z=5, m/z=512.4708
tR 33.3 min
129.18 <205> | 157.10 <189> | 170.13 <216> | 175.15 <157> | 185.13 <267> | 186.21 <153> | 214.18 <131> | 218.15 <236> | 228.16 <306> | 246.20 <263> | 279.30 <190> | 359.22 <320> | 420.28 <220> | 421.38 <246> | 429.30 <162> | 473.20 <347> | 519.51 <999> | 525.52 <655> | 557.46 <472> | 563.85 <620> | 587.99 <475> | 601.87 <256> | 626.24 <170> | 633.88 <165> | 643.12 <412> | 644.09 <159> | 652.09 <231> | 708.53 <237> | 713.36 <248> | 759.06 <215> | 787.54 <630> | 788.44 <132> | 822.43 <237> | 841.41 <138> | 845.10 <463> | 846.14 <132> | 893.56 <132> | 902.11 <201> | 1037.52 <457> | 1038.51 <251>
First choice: NMINVALNN[+0.9840]GTLQHPVKGVHTGSR
Assignment confidence: 85%
Could also be: none of these, 15%
Modified residues: deamidation on N9
Elemental formula: C108H180N36O34S
Calculated mass: 2557.3183 Da
Intensity explained: 82%
Ions assigned: 175.15 y1 +R, 420.28 y4 +TGS, 557.46 y5 +H, 279.30 y5^2, 713.36 y7 +GV, 841.41 y8 +K, 421.38 y8^2, 1037.52 y10 +PV, 587.99 y11^2 +H, 652.09 y12^2 +Q, 708.53 y13^2 +L, 759.06 y14^2 +T, 787.54 y15^2 +G, 525.52 y15^3, 845.10 y16^2 +N[+0.9840], 563.85 y16^3, 902.11 y17^2 +N, 601.87 y17^3, 246.20 b2 +NM, 359.22 b3 +I, 473.20 b4 +N, 157.10 y1-H2O, 228.16 b2-H2O, 626.24 b6-NH3, 218.15 a2, 519.51 y10^2 or y15-H2O^3, 643.12 b6 or y12-H2O^2, 1038.51 y10 M+1

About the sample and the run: Cleavage enzyme: trypsin. Fragmentation was carried out by HCD, with Orbitrap Fusion as the instrument. Expect fragment mass errors of up to 0.5 m/z.